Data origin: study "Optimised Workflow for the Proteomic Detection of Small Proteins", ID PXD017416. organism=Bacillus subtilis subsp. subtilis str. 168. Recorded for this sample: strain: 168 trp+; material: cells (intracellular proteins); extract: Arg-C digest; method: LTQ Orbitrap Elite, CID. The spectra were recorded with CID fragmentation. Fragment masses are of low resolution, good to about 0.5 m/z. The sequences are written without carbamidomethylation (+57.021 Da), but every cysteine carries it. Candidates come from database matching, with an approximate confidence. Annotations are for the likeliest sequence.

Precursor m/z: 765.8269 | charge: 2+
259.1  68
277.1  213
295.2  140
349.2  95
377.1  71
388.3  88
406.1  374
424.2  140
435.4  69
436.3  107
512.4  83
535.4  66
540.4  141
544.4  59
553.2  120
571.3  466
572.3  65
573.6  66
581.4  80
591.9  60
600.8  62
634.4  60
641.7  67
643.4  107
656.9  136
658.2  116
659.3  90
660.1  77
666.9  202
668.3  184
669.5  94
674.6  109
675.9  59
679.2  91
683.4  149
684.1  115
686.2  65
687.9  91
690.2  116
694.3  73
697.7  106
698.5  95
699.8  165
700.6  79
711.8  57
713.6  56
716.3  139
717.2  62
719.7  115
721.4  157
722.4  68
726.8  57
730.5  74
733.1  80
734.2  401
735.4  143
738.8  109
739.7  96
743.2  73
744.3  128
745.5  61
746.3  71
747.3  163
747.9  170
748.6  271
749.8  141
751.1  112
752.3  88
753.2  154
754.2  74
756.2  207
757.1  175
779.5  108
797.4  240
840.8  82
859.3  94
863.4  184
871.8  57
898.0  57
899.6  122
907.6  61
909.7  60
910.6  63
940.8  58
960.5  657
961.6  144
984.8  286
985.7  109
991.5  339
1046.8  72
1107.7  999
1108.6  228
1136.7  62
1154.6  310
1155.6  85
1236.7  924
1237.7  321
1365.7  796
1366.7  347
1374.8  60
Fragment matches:
295.2 y2 +EM[Oxidation]
424.2 y3 +E
571.3 y4 +F
734.2 y5 +Y
863.4 y6 +E
991.5 y7 +K
1154.6 y8 +Y
687.9 y10²⁺ +GY
377.1 b4
540.4 b5 +Y
668.3 b6 +K
797.4 b7 +E
960.5 b8 +Y
1107.7 b9 +F
1236.7 b10 +E
1365.7 b11 +E
553.2 y4-H2O
779.5 b7-H2O
349.2 a4
716.3 y5-H2O or y11²⁺
572.3 y4 iso1
669.5 b6 iso1
735.4 y5 iso1
961.6 b8 iso1
1108.6 b9 iso1
1155.6 y8 iso1
1237.7 b10 iso1
1366.7 b11 iso1
Top hit: VGGYYKEYFEEM[Oxidation]
Confidence: 0.99
Next best: n/a
Elemental formula: C71H95N13O23S
Error: +0.5 ppm
Share of listed intensity explained: 51%
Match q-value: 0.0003
Precursor neutral mass: 1529.639 Da
Order not shown by the fragments: V1-G2, G3-Y4